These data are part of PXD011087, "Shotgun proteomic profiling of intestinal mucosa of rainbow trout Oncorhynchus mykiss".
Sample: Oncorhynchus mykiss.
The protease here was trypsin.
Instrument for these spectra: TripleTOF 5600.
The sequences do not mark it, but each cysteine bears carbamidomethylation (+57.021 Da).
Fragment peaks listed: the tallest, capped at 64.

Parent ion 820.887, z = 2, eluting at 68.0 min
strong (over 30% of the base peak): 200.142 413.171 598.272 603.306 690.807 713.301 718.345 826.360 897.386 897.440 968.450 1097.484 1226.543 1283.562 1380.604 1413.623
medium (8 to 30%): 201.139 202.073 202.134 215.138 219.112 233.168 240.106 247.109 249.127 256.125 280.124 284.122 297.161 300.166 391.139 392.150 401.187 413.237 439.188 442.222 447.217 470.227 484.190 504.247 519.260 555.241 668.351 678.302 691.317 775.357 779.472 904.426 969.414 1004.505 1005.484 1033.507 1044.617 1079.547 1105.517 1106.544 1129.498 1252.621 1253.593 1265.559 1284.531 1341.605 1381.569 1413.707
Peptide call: LFPGEEAAIDEYMR, firm
Modifications: none
Molecular formula: C73H109N17O24S
Share of listed intensity explained: 39%
Bond coverage: 8 of 13
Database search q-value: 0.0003
Residues the ladder does not order: L1-F2, E11-R14
Peak assignments:
| m/z | ion |
|---|---|
| 233.168 | a2 |
| 284.122 | internal PGE |
| 555.241 | internal PGEEAA |
| 598.272 | y4 |
| 690.807 | y12²⁺ |
| 713.301 | y5 |
| 826.360 | y6 |
| 968.450 | y8 |
| 1097.484 | y9 |
| 1226.543 | y10 |
| 1265.559 | y11-H2O |
| 1283.562 | y11 |
| 1380.604 | y12 |